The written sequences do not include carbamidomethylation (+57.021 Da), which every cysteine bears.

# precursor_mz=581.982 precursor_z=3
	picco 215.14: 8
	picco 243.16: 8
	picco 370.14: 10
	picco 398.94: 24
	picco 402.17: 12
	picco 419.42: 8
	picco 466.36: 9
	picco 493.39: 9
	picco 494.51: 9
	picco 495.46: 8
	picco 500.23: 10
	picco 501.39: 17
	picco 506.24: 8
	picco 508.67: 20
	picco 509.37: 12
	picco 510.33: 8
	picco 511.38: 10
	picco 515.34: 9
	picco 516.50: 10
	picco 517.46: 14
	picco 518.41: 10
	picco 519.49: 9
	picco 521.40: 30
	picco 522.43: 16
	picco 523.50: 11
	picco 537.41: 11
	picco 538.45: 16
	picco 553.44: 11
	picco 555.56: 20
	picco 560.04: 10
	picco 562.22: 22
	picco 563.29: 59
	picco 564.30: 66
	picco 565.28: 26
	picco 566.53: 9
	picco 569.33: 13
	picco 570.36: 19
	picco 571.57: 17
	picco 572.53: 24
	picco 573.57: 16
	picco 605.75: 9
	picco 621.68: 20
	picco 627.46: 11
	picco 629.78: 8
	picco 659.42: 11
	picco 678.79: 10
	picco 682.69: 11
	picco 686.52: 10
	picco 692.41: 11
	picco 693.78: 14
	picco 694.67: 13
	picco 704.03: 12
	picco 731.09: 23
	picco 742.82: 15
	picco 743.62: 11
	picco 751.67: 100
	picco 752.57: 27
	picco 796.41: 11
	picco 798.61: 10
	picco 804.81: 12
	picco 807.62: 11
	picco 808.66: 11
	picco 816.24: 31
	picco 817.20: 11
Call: LEDKTVFDNFFIKK
ID confidence: 0.99
Modifications: none | Elemental formula: C83H126N18O23 | Calculated mass: 1742.9243 Da | Explained intensity: 19% | Cleavages seen: 6 of 13 | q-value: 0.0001 | Protein: DNA-dependent metalloprotease SPRTN (SPRTN, Q9H040) | Taxon: Homo sapiens | Stretches of unproven order: D3-K4, T5-V6, F7-D8, N9-F11, I12-K14
Fragment ions: a2 at 215.14, b2 at 243.16, b5-18 at 569.33, y10^2 at 629.78, b11^2 at 678.79, b6 at 686.52, y12^2 at 751.67, y6 at 796.41, y13^2 at 816.24

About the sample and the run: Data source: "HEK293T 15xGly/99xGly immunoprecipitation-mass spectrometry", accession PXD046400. The sample was obtained from Homo sapiens. Triton X-100 lysis, soluble/insoluble fractionation, anti-HA magnetic bead immunoprecipitation, SDS-PAGE with 8 gel slices per sample, in-gel trypsin digestion; nanoAcquity C18 nanoLC, Orbitrap Elite data-dependent acquisition. Sample conditions: strain: HEK293T; material: cells; extract: anti-HA immunoprecipitate. Peptides were generated by digestion with trypsin. Spectra were recorded on LTQ Orbitrap Elite using CID fragmentation. Fragment m/z values are accurate only to about 0.5.